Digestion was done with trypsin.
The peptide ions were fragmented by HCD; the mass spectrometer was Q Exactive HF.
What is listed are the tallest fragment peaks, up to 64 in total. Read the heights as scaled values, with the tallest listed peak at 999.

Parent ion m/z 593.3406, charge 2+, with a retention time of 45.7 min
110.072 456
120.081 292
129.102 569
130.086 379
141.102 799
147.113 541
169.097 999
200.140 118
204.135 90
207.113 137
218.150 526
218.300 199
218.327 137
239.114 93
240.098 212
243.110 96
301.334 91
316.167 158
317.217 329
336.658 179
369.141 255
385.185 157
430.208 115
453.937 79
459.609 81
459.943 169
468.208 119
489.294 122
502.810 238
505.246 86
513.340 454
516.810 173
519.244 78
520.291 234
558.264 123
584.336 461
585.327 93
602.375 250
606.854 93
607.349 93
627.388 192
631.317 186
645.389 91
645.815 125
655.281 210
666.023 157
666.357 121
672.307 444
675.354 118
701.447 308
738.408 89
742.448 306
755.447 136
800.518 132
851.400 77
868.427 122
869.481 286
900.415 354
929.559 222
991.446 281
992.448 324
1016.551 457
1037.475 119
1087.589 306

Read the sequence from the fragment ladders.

The precursor, m/z 593.3406 with charge state 2+, has neutral mass 1184.667 Da.

y ladder, starting at 19.018 for water plus a proton, read from the C-terminus:
y1 147.113: +128.095 = K
y3 489.294: +342.181 = tentatively R + W, order unknown
y4 602.375: +113.081 = L/I
y5 701.447: +99.072 = V
y6 800.518: +99.071 = V
y7 929.559: +129.041 = E
Mass difference, last y ion to MH+: 256.11 = a gap consistent with Q + Q

Combined: (256.11 Da)EVVL(342.181 Da)K. These steps give only the mass of each gap. I and L are not distinguished.

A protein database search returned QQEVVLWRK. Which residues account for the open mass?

256.11: QQ, 256.117 by calculation
342.181: WR, 342.180 by calculation
Total: 1184.667 Da calculated, 1184.667 Da from the precursor.

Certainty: confident
Fragment assignments: 129.102 = y1-H2O; 130.086 = y1-NH3; 147.113 = y1; 239.114 = b2-H2O; 240.098 = b2-NH3; 369.141 = b3-NH3; 468.208 = b4-NH3; 489.294 = y3; 520.291 = b8^2+; 584.336 = prec-H2O^2+; 602.375 = y4; 701.447 = y5; 800.518 = y6; 929.559 = y7
Probably co-isolated: RTFPEPGDHPGVLATGK/3 at m/z 593.64, with 204.135 = y2; 631.317 = b5; 645.389 = y7; 742.448 = y8; 1037.475 = b9